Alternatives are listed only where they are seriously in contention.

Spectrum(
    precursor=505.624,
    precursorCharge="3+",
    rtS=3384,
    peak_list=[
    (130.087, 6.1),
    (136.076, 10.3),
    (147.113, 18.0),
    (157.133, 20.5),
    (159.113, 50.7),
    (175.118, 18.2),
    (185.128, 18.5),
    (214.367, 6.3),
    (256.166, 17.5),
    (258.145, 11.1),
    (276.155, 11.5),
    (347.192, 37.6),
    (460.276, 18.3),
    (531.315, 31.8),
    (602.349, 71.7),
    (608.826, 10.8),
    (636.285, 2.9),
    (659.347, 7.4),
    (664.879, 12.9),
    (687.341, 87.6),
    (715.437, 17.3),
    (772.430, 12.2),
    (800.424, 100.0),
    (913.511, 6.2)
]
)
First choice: SVNRTELIAAIAEK - 0.99
Mods: none | Monoisotopic mass: 1513.8464 Da | Explained intensity: 92% | Cleavages seen: 9 of 13 | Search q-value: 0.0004 | Neutral mass: 1513.850 Da
Fragment ions:
147.113,y1
276.155,y2
347.192,y3
460.276,y4
531.315,y5
602.349,y6
715.437,y7
664.879,y12++
687.341,b6
800.424,b7
913.511,b8
130.087,y1-NH3
258.145,y2-H2O
159.113,a2
659.347,a6
772.430,a7
157.133,int IA-CO
185.128,int IA
256.166,int IAA

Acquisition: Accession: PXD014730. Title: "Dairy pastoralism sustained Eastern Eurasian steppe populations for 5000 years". Ancient dental calculus from individuals at archaeological sites in the Eastern Eurasian steppe was analysed by shotgun proteomics to detect dietary milk proteins. The aim was to date the onset of ruminant and horse dairying across about 5000 years. Sample conditions: organism: Homo sapiens (ancient); material: dental calculus; extract: demineralized, SP3 protein extraction. Peptides were generated by digestion with trypsin. Recorded on Q Exactive.